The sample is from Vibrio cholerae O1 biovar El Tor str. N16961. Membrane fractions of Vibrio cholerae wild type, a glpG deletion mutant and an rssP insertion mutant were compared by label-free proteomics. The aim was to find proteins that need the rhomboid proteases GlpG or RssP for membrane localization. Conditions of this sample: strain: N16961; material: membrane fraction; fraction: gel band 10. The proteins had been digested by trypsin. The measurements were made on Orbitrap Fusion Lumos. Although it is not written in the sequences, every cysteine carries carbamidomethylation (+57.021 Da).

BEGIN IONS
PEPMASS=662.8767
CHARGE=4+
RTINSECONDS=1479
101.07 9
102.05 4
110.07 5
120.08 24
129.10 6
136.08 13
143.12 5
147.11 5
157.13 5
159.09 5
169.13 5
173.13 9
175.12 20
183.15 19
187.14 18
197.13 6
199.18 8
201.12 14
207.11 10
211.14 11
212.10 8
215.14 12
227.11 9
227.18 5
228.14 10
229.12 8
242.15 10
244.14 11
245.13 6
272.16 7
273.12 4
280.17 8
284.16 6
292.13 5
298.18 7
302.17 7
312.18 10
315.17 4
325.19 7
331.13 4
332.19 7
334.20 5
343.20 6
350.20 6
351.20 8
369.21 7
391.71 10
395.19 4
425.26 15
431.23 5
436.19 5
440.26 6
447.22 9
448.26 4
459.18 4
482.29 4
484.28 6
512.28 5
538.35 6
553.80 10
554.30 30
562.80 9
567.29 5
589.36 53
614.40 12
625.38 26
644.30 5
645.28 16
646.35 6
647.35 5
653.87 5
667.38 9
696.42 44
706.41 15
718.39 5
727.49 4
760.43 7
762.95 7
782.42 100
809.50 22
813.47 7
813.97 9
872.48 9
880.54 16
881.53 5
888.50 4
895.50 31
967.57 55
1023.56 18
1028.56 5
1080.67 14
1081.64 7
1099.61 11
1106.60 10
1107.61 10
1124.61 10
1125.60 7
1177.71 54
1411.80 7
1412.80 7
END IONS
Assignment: SRPVNLDLQTISFPISAIASILHR
Est. probability: 0.99
Theoretical neutral mass: 2647.4810 Da | Precursor mass error: -1.2 ppm | Matched intensity: 78% | Protein: Succinate dehydrogenase cytochrome b556 subunit (VC_2091, Q9KQA9) | Location: 10-33 | Species: Vibrio cholerae | Observed mass: 2647.478 Da | Residues whose order the peaks leave open: S1-R2, P3-V4, S12-F13, P14-I15
Assignments: b7 at 782.42, y9 at 967.57, y11 at 1177.71, y11^2 at 589.36, y6 at 696.42, b8 at 895.50, b5 at 554.30, y5 at 625.38, F immonium at 120.08, y7 at 809.50, y1 at 175.12, internal PI-CO at 183.15, b9 at 1023.56, internal TI-CO at 187.14, y8 at 880.54, y13^2 at 706.41, y3 at 425.26, internal IS at 201.12, internal TI at 215.14, internal PI at 211.14, b2 at 244.14, y2 at 312.18, b10-H2O isotope at 1107.61, b10 at 1124.61, internal NL at 228.14, b10-H2O^2 at 553.80, internal LQ at 242.15, b7^2 at 391.71, b10-H2O at 1106.60, b6 at 667.38, y15^2 isotope at 813.97, b10^2 at 562.80, internal IS-CO at 173.13, Q immonium at 101.07, b2-NH3 at 227.11, internal PIS-H2O at 280.17, internal LD at 229.12, internal IL-CO at 199.18, internal TIS at 302.17, internal PISA at 369.21, y13 isotope at 1412.80, internal PIS at 298.18, y13 at 1411.80, internal ISA at 272.16, y14^2 at 762.95, y15^2 at 813.47, internal LQT-H2O at 325.19, internal LQT at 343.20, b4 at 440.26, y4 at 538.35, internal FP at 245.13, y9^2 at 484.28, internal PV at 197.13, internal TIS-H2O at 284.16, internal IL at 227.18, H immonium at 110.07, internal PV-CO at 169.13, b6^2 at 334.20, b9^2 at 512.28, internal PISAI at 482.29, b8^2 at 448.26